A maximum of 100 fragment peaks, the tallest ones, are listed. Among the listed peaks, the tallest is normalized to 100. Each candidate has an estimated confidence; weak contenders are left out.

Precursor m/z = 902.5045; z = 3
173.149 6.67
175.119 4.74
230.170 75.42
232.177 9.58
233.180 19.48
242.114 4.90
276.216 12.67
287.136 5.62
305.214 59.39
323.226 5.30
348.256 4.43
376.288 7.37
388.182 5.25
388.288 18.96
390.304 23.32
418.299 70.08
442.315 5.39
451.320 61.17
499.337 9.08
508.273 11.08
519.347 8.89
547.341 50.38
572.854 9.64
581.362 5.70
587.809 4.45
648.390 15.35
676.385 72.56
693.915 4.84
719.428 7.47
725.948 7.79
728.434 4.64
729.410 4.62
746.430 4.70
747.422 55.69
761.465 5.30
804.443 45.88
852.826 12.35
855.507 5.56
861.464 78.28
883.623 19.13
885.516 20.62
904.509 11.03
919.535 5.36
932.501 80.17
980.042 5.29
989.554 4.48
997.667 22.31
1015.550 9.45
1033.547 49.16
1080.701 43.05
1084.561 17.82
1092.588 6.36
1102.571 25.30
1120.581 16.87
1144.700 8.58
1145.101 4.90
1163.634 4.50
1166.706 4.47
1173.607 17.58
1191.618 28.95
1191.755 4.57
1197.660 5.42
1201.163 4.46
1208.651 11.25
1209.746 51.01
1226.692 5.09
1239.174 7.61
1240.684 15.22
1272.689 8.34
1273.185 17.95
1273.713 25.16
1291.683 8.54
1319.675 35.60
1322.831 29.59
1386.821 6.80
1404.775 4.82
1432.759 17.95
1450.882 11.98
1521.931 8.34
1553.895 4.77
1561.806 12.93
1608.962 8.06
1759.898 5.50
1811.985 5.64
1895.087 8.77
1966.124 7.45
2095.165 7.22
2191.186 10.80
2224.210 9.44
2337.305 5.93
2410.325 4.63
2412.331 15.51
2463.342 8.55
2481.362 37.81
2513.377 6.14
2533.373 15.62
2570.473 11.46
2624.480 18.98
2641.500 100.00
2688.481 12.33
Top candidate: (tmtpro)-LEEAGGATSAQIEM(ox)NK(tmtpro)K(tmtpro), 0.99
Mods: a TMTpro tag on the N-terminus, oxidation on M14, a TMTpro tag on K16 and a TMTpro tag on K17 | Calculated monoisotopic mass: 2704.4887 Da | Backbone bonds with an ion: 16 of 16 | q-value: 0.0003 | Observed mass: 2704.492 Da
Labelled peaks:
287.14: SAQ internal
305.21: whole tag
388.18: TSAQ internal
390.30: a1
418.30: b1
442.32: y2++
451.32: y1
499.34: y3++
519.35: a2
547.34: b2
572.85: y4++
648.39: a3
676.39: b3
693.92: y6++
719.43: a4
729.41: b4-H2O
747.42: b4
804.44: b5
861.46: b6
883.62: y2
904.51: a7
932.50: b7
980.04: y13++
997.67: y3
1033.55: b8
1080.70: y4-CH4SO
1092.59: a9
1102.57: b9-H2O
1120.58: b9
1144.70: y4
1173.61: b10-H2O
1191.62: b10
1209.75: y5-CH4SO
1291.68: a11
1319.68: b11
1322.83: y6-CH4SO
1386.82: y6
1404.78: a12
1432.76: b12
1450.88: y7-CH4SO
1521.93: y8-CH4SO
1561.81: b13
1608.96: y9-CH4SO
1895.09: y13-CH4SO
1966.12: y14-CH4SO
2095.17: y15-CH4SO
2191.19: b16-CH4SO
2224.21: y16-CH4SO

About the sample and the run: Sample organism: Mus musculus. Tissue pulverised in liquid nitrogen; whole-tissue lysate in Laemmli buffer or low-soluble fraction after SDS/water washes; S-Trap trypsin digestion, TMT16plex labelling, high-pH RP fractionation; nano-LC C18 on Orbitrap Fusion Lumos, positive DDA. Experimental condition: strain: C57BL/6J; genotype: wild type; mixed in run: ages 6, 15, 24 and 30 months. The protease used was trypsin. Data acquired on Orbitrap Fusion Lumos.